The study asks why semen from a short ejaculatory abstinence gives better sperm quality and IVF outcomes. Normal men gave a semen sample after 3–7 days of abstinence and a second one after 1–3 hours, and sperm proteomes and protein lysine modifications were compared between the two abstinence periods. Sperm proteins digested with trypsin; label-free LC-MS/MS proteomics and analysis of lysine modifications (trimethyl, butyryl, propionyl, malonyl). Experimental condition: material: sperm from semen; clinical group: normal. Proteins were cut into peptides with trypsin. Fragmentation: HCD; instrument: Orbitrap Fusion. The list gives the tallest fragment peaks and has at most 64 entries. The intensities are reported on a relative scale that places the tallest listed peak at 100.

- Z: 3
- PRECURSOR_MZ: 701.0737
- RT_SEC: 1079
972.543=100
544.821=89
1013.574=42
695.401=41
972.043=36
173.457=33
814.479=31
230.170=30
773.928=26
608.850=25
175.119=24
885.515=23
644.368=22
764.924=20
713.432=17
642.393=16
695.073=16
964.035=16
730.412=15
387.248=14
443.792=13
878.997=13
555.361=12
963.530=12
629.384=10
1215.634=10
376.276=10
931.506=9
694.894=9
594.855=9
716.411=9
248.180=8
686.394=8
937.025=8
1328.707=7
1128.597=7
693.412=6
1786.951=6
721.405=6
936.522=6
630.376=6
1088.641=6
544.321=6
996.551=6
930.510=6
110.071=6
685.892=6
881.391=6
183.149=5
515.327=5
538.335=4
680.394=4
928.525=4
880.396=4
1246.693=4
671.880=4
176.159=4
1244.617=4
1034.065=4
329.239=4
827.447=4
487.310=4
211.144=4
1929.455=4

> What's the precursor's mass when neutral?
The neutral mass is 2100.199 Da, from (m/z − 1.00728) × 3.

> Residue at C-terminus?
Arginine (R).

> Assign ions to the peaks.
  175.119 y1
  183.149 int(PI-CO)
  211.144 int(PI)
  230.170 intact tag
  387.248 b3++
  443.792 b4++
  487.310 b5++
  538.335 y5-NH3
  544.821 b6++
  555.361 y5
  608.850 b7++
  642.393 y6
  644.368 b8++
  685.892 b9-H2O++
  686.394 b9-H2O++ 13C
  694.894 b9++
  695.073 precursor-H2O+++
  695.401 precursor-NH3+++
  713.432 y7
  721.405 b10-H2O++
  730.412 b10++
  764.924 b11-H2O++
  773.928 b11++
  814.479 y8
  878.997 b13++
  885.515 y9
  928.525 b14++
  996.551 y10-NH3
  1013.574 y10
  1088.641 b6
  1128.597 y11
  1215.634 y12
  1328.707 y13

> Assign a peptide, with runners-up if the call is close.
[+229.1629]-GK[+229.1629]ELSDQATASPIVAR
Est. probability: 99%

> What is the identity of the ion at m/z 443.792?
The peak at m/z 443.792 belongs to b4++, i.e. the first 4 residues (GKEL), charge 2+.